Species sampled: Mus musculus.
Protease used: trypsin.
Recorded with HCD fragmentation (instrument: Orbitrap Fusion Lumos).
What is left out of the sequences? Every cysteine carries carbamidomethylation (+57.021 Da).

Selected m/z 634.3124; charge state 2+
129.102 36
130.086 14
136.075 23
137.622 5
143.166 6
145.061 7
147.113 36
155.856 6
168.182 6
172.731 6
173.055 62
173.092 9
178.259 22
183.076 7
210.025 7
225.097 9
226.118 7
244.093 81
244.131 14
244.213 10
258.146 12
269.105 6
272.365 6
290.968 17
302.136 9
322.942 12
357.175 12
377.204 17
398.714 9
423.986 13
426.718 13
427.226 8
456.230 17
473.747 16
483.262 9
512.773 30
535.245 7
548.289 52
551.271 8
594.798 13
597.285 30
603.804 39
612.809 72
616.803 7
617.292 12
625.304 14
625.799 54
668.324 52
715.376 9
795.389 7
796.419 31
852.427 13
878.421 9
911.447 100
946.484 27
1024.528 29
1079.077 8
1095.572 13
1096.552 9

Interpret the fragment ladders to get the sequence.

Neutral precursor mass: 1266.610 Da, from m/z 634.3124 at charge 2+.

With water plus a proton (19.018) as the starting point, the y ladder from the C-terminus reads:
y1 147.113: +128.095 = K
y3 377.204: +230.091 = possibly E + T, or M + V
y5 597.285: +220.081 = possibly G + Y
y6 668.324: +71.039 = A
y7 796.419: +128.095 = K
y8 911.447: +115.028 = D
y9 1024.528: +113.081 = L/I
y10 1095.572: +71.044 = A
Last y -> MH+ (whole peptide): 172.05 = possibly D + G

The b ions, taken from the N-terminus, build up from a proton (1.007):
b 173.055: +172.048 = possibly D + G
b 244.093: +71.038 = A
b 357.175: +113.082 = L/I

Partial sequence: [172.048]ALDKA[220.081][230.091]K. Mass does not tell L from I, so L stands for either.

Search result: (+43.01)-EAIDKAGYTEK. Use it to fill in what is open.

172.048: (+43.01)-E, 172.048 by calculation
220.081: GY, 220.085 by calculation
230.091: TE, 230.090 by calculation
The peptide's calculated mass is 1266.609 Da.

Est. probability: 0.90
Fragment assignments: 129.102 -> y1-H2O, 130.086 -> y1-NH3, 136.075 -> Y immonium, 145.061 -> a1, 147.113 -> y1, 173.055 -> b1, 244.093 -> b2, 244.131 -> int. DK, 258.146 -> y2-H2O, 357.175 -> b3, 377.204 -> y3, 398.714 -> y7^2, 456.230 -> y8^2, 512.773 -> y9^2, 548.289 -> y10^2, 597.285 -> y5, 625.304 -> parent-H2O^2, 625.799 -> parent-NH3^2, 668.324 -> y6, 796.419 -> y7, 911.447 -> y8, 1024.528 -> y9, 1095.572 -> y10